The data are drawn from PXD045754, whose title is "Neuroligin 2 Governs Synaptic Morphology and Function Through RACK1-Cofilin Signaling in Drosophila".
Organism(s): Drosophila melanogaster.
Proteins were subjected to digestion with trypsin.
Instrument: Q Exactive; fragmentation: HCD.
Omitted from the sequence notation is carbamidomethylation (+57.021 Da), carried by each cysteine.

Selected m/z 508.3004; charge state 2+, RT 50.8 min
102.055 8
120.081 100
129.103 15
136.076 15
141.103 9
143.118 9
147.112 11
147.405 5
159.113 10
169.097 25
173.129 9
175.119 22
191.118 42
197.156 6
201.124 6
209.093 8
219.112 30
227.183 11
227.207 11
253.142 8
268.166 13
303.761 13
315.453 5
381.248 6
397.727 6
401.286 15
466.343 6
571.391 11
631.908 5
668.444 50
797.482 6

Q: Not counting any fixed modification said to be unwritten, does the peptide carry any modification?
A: None.

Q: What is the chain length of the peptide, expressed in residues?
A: 9 amino acid residues.

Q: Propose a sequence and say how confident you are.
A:
* FAEPAVLLR, 0.99

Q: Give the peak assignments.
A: imm. E = 102.055 | imm. F = 120.081 | internal-PA-CO = 141.103 | internal-PA = 169.097 | y1 = 175.119 | a2 = 191.118 | b2 = 219.112 | internal-PAV = 268.166 | internal-PAVL = 381.248 | y3 = 401.286 | y5 = 571.391 | y6 = 668.444 | y7 = 797.482

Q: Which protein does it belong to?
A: Nitrilase and fragile histidine triad fusion protein NitFhit (NitFhit, O76464), residues 188 to 196.